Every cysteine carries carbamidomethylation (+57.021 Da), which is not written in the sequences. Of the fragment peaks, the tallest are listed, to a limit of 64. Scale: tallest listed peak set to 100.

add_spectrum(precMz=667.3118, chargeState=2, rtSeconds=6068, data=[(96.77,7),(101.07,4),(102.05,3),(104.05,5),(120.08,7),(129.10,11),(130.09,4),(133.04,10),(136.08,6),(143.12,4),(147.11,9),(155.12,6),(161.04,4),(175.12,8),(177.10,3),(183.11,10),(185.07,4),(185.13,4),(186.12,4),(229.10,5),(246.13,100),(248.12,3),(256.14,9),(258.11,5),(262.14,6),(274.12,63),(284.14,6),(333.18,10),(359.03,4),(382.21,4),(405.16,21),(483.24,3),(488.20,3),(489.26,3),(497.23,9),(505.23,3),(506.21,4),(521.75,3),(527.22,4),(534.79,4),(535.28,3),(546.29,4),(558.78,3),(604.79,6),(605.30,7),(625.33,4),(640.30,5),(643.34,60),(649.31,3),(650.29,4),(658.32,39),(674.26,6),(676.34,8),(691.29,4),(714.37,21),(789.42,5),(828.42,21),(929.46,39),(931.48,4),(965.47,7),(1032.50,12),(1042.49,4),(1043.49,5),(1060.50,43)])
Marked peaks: y1 +K (147.11); y2 +D (262.14); y3 +A (333.18); y5 +GV (489.26); y6 +G (546.29); y7 +P (643.34); y8 +A (714.37); y9 +N (828.42); y10 +T (929.46); y11 +M (1060.50); b2 +CL (274.12); b3 +M (405.16); b4 +T (506.21); b6 +NA (691.29); y1-H2O (129.10); y1-NH3 (130.09); y7-H2O (625.33); y11-H2O (1042.49); y11-H2O^2 (521.75); b4-H2O (488.20); b6-NH3 (674.26); a1 (133.04); a2 (246.13); internal-PGGVA (382.21); internal-PGGVAD (497.23); immonium M (104.05); y11-H2O iso1 (1043.49)
Candidate peptides:
#1 CLMTNAPGGVADK (very strong)
Mods: only the fixed ones | Formula: C54H92N16O19S2 | Monoisotopic mass: 1332.6166 Da | Explained intensity: 68% | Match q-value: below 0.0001 | Precursor neutral mass: 1332.609 Da

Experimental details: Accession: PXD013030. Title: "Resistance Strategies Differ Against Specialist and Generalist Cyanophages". Sample conditions: organism: Synechococcus; treatment: cyanophage infection. Cleavage enzyme: trypsin. Mass spectrometer: Q Exactive. Fragmentation method: HCD.